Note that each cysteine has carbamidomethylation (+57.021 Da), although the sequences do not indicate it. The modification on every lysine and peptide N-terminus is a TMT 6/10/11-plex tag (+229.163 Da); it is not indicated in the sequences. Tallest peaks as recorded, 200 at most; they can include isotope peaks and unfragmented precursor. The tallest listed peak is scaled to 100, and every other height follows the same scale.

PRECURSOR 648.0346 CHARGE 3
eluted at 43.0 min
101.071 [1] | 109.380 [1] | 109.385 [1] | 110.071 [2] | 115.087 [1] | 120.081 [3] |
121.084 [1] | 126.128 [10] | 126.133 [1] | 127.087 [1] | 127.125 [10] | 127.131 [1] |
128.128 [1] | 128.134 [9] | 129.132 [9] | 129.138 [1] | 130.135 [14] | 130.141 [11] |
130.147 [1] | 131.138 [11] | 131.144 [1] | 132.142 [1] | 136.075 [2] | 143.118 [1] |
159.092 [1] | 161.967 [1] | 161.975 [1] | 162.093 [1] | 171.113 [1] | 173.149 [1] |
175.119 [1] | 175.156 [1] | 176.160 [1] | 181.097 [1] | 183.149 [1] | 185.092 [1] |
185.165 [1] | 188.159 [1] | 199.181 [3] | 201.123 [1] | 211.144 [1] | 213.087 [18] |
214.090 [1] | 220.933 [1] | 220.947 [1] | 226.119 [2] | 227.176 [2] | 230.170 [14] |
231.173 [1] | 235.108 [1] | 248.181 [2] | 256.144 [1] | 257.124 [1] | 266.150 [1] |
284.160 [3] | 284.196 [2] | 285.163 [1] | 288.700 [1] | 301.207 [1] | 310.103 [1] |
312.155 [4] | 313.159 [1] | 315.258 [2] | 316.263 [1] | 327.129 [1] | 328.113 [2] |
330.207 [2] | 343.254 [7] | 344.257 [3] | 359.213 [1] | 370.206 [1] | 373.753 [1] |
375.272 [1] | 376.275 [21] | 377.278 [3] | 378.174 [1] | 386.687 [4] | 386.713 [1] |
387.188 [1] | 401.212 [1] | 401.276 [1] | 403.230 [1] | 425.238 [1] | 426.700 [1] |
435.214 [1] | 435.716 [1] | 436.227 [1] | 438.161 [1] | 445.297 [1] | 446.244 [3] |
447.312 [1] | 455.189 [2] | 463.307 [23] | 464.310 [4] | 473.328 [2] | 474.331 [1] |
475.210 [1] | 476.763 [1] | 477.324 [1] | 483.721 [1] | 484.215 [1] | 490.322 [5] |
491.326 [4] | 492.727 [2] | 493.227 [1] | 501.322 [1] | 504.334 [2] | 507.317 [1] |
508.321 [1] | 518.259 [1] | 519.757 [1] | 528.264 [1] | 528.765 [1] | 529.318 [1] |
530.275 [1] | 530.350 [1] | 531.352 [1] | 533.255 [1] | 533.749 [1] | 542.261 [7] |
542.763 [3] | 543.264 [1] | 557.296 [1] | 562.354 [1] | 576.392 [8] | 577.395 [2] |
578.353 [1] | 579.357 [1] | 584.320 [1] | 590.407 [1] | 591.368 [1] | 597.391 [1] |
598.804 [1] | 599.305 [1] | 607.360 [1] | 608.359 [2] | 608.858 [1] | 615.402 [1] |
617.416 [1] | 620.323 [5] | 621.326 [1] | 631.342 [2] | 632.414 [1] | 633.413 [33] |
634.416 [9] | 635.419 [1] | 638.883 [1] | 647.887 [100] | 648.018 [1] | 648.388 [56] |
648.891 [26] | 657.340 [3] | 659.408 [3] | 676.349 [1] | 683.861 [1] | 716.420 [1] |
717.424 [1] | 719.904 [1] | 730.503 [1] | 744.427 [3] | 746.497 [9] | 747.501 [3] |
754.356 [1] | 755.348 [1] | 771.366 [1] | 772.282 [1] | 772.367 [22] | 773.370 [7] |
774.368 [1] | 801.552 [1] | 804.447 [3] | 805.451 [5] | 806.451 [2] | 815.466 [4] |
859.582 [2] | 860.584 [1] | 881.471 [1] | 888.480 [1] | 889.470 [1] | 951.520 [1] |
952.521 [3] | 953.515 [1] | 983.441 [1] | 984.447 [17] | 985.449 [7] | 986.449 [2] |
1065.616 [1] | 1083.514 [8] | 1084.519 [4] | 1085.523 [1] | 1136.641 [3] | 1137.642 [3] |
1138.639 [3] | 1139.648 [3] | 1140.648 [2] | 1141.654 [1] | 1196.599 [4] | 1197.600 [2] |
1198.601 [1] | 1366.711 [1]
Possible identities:
- ESPNDPDVLIGISK | 99%
Mods: only the fixed ones | Molecular formula: C80[13C]8H146N18[15N]2O28 | Precursor mass error: -0.2 ppm | Backbone bonds with an ion: 11 of 13 | From protein: Tetratricopeptide repeat protein (DQK91_13030, A0A6P1ZIW5) | Taxon: Oceanidesulfovibrio marinus | Stretches of unproven order: P3-N4, P6-D7
Interpreted peaks:
| m/z | ion |
|---|---|
| 633.413 | y4+ |
| 463.307 | y2+ |
| 772.367 | b5+ |
| 376.275 | y1+ |
| 213.087 | internal DP |
| 984.447 | b7+ |
| 230.170 | cleaved tag |
| 130.135 | tag reporter |
| 130.141 | tag reporter |
| 131.138 | tag reporter |
| 126.128 | tag reporter |
| 127.125 | tag reporter |
| 128.134 | tag reporter |
| 129.132 | tag reporter |
| 634.416 | y4+ M+1 |
| 746.497 | y5+ |
| 576.392 | y3+ |
| 1083.514 | b8+ |
| 985.449 | b7+ M+1 |
| 773.370 | b5+ M+1 |
| 464.310 | y2+ M+1 |
| 312.155 | internal PDV |
| 1196.599 | b9+ |
| 1084.519 | b8+ M+1 |
| 747.501 | y5+ M+1 |
| 377.278 | y1+ M+1 |
| 657.340 | b4+ |
| 446.244 | b2+ |
| 199.181 | internal LI-CO |
| 1197.600 | b9+ M+1 |
| 328.113 | internal DPD |
| 859.582 | y6+ |
| 284.196 | internal LIG |
| 986.449 | b7+ M+2 |
| 227.176 | internal LI |
| 577.395 | y3+ M+1 |
| 231.173 | cleaved tag M+1 |
| 171.113 | internal IG |
| 214.090 | internal DP M+1 |
| 129.138 | tag reporter |
| 128.128 | tag reporter |
| 635.419 | y4+ M+2 |
| 127.131 | tag reporter |
| 774.368 | b5+ M+2 |
| 359.213 | b1+ |
| 1085.523 | b8+ M+2 |
| 327.129 | internal PND |
| 615.402 | y4-H2O+ |
| 143.118 | internal IG-CO |
| 313.159 | internal PDV M+1 |
| 754.356 | b5-H2O+ |
| 1366.711 | b11+ |
| 1198.601 | b9+ M+2 |
| 288.700 | y3++ |
| 201.123 | internal IS |
| 860.584 | y6+ M+1 |
| 373.753 | y5++ |
| 425.238 | internal PDVL |
| 132.142 | tag reporter M+1 |
| 445.297 | y2-H2O+ |
| 126.133 | tag reporter |
| 185.092 | internal SP |
| 131.144 | tag reporter |
| 130.147 | tag reporter |

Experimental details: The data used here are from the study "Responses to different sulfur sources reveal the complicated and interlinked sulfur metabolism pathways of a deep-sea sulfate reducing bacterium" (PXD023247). The biological source of the sample is Oceanidesulfovibrio marinus. Recorded for this sample: run type: fraction series; strain: CS1; material: cells. Digestion was done with trypsin. Which instrument and fragmentation? Q Exactive Plus and HCD.